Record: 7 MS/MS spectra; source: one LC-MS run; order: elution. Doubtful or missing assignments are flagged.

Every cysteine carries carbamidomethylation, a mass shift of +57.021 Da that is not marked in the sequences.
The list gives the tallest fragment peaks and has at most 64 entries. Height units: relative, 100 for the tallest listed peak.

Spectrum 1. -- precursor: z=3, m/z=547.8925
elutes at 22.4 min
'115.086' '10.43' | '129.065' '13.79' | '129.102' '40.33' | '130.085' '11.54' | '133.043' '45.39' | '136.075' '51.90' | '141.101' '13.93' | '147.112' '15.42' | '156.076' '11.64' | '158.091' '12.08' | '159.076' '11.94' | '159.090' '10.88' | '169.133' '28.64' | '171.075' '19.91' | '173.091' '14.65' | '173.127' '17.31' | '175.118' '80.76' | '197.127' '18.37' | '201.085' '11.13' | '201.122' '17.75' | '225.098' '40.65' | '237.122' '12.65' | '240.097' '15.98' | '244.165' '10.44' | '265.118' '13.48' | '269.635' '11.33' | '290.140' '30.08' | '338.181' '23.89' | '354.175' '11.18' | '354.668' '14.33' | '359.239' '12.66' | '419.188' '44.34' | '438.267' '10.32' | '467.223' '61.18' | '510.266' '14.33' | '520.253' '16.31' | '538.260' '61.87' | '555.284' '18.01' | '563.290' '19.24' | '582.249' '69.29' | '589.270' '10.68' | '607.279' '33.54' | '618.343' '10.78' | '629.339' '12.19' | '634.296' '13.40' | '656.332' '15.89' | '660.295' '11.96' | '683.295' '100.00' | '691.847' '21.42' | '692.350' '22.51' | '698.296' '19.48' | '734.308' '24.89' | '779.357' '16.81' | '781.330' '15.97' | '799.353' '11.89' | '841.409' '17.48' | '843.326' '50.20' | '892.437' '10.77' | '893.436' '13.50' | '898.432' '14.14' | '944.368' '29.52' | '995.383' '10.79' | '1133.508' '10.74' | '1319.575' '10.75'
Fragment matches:
ion	m/z
y1 +R	175.118
y2 +D	290.140
y3 +E	419.188
y4 +Y	582.249
y5 +T	683.295
y6 +C	843.326
y7 +T	944.368
b2 +HS	225.098
b3 +L	338.181
b4 +E	467.223
b5 +A	538.260
b5^2	269.635
b6 +C	698.296
y1-NH3	158.091
b5-H2O	520.253
b7-H2O	781.330
a5	510.266
internal EA-CO	173.091
internal SL-CO	173.127
internal EA	201.085
internal SL	201.122
internal TY-CO	237.122
internal TY	265.118
imm. C(cam)	133.043
imm. Y	136.075
Best candidate: HSLEACTCTYEDR
Reliability: 99%
Molecular formula: C65H100N20O26S2; Organism: Homo sapiens; Residues the ladder does not order: H1-S2

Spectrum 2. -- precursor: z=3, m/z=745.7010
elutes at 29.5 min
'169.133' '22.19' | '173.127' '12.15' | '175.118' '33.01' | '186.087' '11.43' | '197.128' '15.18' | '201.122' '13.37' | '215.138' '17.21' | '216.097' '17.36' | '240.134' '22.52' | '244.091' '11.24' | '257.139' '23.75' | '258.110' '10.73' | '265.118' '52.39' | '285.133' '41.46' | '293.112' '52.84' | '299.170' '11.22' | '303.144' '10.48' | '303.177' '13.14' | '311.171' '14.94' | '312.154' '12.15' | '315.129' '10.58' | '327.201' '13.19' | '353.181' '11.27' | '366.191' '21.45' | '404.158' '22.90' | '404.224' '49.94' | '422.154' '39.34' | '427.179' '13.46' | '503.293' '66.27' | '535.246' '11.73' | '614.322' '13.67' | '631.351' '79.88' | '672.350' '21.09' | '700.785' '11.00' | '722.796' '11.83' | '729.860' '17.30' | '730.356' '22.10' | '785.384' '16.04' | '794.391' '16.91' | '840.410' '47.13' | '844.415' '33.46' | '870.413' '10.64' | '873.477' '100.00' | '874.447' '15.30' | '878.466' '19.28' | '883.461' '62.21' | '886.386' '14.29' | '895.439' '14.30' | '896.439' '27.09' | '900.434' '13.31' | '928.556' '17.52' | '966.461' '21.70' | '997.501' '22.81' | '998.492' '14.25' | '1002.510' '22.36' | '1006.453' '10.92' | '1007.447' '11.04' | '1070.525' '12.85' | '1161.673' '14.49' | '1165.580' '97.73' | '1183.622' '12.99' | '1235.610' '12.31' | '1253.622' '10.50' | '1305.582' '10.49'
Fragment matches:
ion	m/z
y7	883.461
y15^2	840.410
b3 +IGQ	299.170
y10-NH3	1165.580
y16-H2O^2	895.439
Best candidate: IGQEQPVDDAAEVPQREPEK
Reliability: 45%
Lower-ranked matches: none of these (confidence 55%)

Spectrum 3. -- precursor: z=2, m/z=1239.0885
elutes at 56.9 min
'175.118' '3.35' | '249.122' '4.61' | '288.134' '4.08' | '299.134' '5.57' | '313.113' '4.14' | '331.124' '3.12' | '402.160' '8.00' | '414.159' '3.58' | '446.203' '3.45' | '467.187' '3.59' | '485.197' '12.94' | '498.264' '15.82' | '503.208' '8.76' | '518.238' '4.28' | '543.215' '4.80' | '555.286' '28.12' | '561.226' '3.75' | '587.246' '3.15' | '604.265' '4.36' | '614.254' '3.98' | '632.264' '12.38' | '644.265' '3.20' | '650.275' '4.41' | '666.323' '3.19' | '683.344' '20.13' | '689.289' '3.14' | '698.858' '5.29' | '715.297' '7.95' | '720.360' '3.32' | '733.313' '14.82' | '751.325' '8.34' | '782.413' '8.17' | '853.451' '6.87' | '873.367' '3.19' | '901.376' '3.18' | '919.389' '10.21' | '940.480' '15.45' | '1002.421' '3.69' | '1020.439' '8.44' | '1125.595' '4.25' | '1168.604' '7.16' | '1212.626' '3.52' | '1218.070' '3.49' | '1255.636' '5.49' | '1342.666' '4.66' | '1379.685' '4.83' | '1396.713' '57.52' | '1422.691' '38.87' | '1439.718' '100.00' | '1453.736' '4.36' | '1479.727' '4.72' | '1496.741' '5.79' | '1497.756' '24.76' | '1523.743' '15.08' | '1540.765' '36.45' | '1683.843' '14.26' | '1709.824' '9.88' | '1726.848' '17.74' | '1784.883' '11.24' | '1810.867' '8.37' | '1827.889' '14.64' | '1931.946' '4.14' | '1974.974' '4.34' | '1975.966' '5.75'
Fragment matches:
ion	m/z
y1 +R	175.118
y4 +PPE	498.264
y5 +G	555.286
y6 +Q	683.344
y7 +V	782.413
y8 +A	853.451
y9 +S	940.480
y11 +GK[Carbamyl]	1168.604
y12 +S	1255.636
y13 +S	1342.666
y14 +P	1439.718
y14^2	720.360
y15 +T	1540.765
y16 +W	1726.848
y17 +T	1827.889
y18 +F	1974.974
b4	331.124
b5 +A	402.160
b6 +T	503.208
b7 +F	650.275
b8 +T	751.325
y6-NH3	666.323
y14-NH3	1422.691
y15-NH3	1523.743
y16-NH3	1709.824
y17-NH3	1810.867
b4-H2O	313.113
b6-H2O	485.197
b7-H2O	632.264
b8-H2O	733.313
b9-H2O	919.389
b10-H2O	1020.439
internal TF	249.122
internal TW	288.134
y18+i	1975.966
Best candidate: DASGATFTWTPSSGK[Carbamyl]SAVQGPPER
Reliability: 90%
Molecular formula: C106H161N31O38; Organism: Homo sapiens; Residues the ladder does not order: D1-G4, G14-K15, P21-E23

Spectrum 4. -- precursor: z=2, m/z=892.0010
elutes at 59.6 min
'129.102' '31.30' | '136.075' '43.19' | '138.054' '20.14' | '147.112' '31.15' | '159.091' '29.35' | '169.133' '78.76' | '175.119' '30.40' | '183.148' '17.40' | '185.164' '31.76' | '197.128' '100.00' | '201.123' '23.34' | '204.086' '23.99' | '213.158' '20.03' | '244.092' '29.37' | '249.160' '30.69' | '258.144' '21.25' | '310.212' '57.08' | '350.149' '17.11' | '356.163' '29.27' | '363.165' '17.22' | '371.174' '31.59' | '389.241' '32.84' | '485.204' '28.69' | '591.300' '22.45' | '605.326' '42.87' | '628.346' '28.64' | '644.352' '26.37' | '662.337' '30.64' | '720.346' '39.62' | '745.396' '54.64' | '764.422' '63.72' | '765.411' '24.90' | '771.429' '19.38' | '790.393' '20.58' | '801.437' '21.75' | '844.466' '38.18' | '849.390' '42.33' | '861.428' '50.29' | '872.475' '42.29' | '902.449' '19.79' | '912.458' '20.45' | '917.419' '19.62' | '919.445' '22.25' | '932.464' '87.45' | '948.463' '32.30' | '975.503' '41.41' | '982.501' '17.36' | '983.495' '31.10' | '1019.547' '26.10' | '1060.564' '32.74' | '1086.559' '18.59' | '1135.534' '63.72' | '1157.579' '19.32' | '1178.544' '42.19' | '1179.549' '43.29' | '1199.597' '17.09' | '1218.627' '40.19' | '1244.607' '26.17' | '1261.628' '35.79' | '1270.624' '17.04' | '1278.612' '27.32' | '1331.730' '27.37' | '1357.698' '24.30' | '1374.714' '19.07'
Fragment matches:
ion	m/z
y1 +K	147.112
y3 +LE	389.241
y5 +SD	591.300
y6 +A	662.337
y7 +Q	790.393
y8 +A	861.428
y9 +A	932.464
y12 +SAK[Carbamyl]	1261.628
y13 +L	1374.714
b2 +LV	213.158
b3 +P	310.212
y1-H2O	129.102
y2-H2O	258.144
y11-NH3	1157.579
y12-NH3	1244.607
y13-NH3	1357.698
a2	185.164
Best candidate: LVPVLSAK[Carbamyl]AAQASDLEK
Reliability: 90%
Molecular formula: C78H135N21O26; Organism: Homo sapiens; Residues the ladder does not order: L1-V2, S6-K8, S13-D14, L15-E16

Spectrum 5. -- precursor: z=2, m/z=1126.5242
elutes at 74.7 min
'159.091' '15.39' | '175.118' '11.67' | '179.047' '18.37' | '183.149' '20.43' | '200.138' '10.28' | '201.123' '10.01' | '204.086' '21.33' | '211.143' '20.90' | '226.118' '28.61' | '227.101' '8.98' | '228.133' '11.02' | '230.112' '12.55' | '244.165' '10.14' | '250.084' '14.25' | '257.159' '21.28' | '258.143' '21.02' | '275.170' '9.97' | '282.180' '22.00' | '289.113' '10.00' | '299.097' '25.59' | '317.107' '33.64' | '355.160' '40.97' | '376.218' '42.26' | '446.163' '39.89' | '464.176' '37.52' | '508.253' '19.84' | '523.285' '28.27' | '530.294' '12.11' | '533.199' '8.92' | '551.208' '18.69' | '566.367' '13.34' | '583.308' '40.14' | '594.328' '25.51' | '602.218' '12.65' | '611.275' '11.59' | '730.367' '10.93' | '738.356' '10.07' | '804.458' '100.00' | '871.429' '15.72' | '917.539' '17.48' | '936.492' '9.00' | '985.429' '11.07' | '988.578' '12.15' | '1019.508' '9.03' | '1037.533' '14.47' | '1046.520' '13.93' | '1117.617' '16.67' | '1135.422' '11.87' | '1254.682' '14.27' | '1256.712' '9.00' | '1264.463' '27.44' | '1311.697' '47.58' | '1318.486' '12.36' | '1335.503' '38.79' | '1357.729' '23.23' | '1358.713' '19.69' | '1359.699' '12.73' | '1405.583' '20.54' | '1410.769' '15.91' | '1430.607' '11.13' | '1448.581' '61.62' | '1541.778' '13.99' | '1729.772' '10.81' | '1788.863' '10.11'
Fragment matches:
ion	m/z
y2 +QK	275.170
y3 +T	376.218
y4 +F	523.285
y5 +A	594.328
y7 +PL	804.458
y8 +L	917.539
y9 +A	988.578
y10 +E	1117.617
y11 +H	1254.682
y12 +G	1311.697
y13 +V	1410.769
y16 +SCM	1788.863
b3 +[Carbamyl]-GDT	317.107
b4 +F	464.176
b5 +S	551.208
b10	1135.422
b11 +E	1264.463
b12 +A	1335.503
b13 +L	1448.581
b16 +PLA	1729.772
y2-H2O	257.159
y2-NH3	258.143
b3-H2O	299.097
b4-H2O	446.163
b5-H2O	533.199
a3	289.113
internal LP-CO	183.149
internal LP	211.143
internal TQ	230.112
internal ALP	282.180
internal PLAFT	530.294
Best candidate: [Carbamyl]-GDTFSCMVGHEALPLAFTQK
Reliability: 85%
Lower-ranked matches: none of these (confidence 15%)
Molecular formula: C98H150N26O31S2; Organism: Homo sapiens; Residues the ladder does not order: G1-T3, C6-M7, P14-L15, Q19-K20

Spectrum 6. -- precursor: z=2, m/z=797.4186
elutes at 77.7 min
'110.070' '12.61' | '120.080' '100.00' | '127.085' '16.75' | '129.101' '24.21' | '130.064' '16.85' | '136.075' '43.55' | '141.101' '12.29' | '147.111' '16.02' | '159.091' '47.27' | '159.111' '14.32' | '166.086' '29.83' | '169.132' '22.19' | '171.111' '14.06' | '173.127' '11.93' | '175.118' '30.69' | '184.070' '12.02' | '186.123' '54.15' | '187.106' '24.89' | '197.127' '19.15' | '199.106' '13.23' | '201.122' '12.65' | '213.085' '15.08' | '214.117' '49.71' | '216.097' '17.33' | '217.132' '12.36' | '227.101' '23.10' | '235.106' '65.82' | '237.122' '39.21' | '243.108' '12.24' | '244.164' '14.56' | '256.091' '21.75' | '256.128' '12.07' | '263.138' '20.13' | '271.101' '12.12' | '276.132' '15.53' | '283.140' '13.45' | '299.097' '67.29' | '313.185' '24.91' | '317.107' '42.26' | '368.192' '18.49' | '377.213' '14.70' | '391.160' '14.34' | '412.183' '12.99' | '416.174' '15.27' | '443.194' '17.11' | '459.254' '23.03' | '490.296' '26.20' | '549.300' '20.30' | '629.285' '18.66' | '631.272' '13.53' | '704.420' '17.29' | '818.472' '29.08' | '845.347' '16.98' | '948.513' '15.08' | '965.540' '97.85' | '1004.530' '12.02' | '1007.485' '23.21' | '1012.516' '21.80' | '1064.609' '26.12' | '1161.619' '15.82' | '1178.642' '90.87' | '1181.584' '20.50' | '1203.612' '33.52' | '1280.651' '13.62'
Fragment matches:
ion	m/z
y1 +R	175.118
y3 +TT	377.213
y4 +L	490.296
y6 +TI	704.420
y7 +N	818.472
y8 +F	965.540
y9 +V	1064.609
y10 +N	1178.642
b3 +[Carbamyl]-GTD	317.107
b4 +V	416.174
b6 +NV	629.285
y8-NH3	948.513
y10-NH3	1161.619
b2-H2O	184.070
b3-H2O	299.097
internal VNV	313.185
imm. F	120.080
Best candidate: [Carbamyl]-GTDVNVFNTILTTR
Reliability: 85%
Lower-ranked matches: none of these (confidence 15%)
Molecular formula: C68H112N20O24; Organism: Homo sapiens; Residues the ladder does not order: G1-D3, T9-I10

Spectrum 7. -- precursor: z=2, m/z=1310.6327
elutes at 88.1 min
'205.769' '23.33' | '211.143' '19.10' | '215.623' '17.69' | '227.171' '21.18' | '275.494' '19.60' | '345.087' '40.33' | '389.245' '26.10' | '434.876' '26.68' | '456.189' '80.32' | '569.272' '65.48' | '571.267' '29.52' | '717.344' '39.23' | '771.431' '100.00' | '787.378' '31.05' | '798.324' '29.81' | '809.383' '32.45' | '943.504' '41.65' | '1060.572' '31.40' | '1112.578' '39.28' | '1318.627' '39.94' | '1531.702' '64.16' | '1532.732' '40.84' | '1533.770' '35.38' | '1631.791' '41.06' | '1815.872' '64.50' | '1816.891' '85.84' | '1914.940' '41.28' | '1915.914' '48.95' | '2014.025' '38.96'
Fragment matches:
ion	m/z
y3 +LTR	389.245
y7	771.431
y9 +AT	943.504
y12 +EMD	1318.627
y14 +N[Deamidated]V	1532.732
y15 +V	1631.791
y17 +GQ	1816.891
y18 +V	1915.914
b7-NH3	787.378
Best candidate: EFSNQVVGQVN[Deamidated]VEMDATPGIDLTR
Reliability: 75%
Lower-ranked matches: EFSN[Deamidated]QVVGQVNVEMDATPGIDLTR (confidence 5%); none of these (confidence 20%)
The doubt is over which residue is modified.
Organism: Homo sapiens

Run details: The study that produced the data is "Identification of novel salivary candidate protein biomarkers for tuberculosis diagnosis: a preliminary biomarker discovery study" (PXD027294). Species of origin: Homo sapiens. Saliva from people presenting with symptoms suggestive of tuberculosis was profiled by label-free shotgun proteomics to find candidate diagnostic protein biomarkers. Eleven confirmed TB cases were age-matched with eleven patients with other respiratory diseases, and pooled TB and non-TB samples were also run. Salivary proteins methanol/chloroform precipitated, FASP trypsin digestion, C18 desalting; nanoLC C18 (60 min 6-40% acetonitrile gradient) on Q Exactive Orbitrap, top-10 data-dependent acquisition, positive mode. Experimental condition: material: saliva. The digesting enzyme was trypsin. Spectra were acquired by HCD fragmentation; the instrument was Q Exactive.